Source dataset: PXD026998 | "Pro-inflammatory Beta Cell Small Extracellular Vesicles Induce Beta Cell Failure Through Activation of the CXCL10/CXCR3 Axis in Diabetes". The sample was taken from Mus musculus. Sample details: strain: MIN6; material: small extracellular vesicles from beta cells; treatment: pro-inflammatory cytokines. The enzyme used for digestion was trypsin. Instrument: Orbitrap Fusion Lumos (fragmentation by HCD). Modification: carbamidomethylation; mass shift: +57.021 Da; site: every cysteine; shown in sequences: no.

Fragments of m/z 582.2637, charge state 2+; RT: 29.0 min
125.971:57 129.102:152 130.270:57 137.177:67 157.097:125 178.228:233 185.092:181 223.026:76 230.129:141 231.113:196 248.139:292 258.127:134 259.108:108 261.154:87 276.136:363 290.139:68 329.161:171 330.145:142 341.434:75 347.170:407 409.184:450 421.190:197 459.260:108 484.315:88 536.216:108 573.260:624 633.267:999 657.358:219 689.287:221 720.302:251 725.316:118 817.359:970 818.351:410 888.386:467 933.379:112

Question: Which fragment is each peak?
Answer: 261.154 = y2 +NK, 421.190 = y3 +C, 536.216 = y4 +N(+0.98), 633.267 = y5 +P, 720.302 = y6 +S, 817.359 = y7 +P, 409.184 = y7 2+, 888.386 = y8 +A, 276.136 = b2 +QF, 347.170 = b3 +A, 129.102 = y1-H2O, 258.127 = b2-H2O, 259.108 = b2-NH3, 329.161 = b3-H2O, 330.145 = b3-NH3, 725.316 = b7-H2O, 248.139 = a2, 573.260 = prec-H2O 2+, 157.097 = int. PS-CO, 185.092 = int. PS

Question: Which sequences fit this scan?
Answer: {"QFAPSPN(+0.98)CNK": "very high"}

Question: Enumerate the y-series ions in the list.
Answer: y2, y3, y4, y5, y6, y7 and y8.

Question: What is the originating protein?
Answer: C-X-C motif chemokine 9 (Cxcl9, P18340), residues 50 to 59 (other genes whose proteins hold it: 1).

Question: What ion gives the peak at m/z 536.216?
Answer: For m/z 536.216, the assignment is y4: the last 4 residues (NCNK), charge 1+.

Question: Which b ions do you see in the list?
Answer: b2 and b3.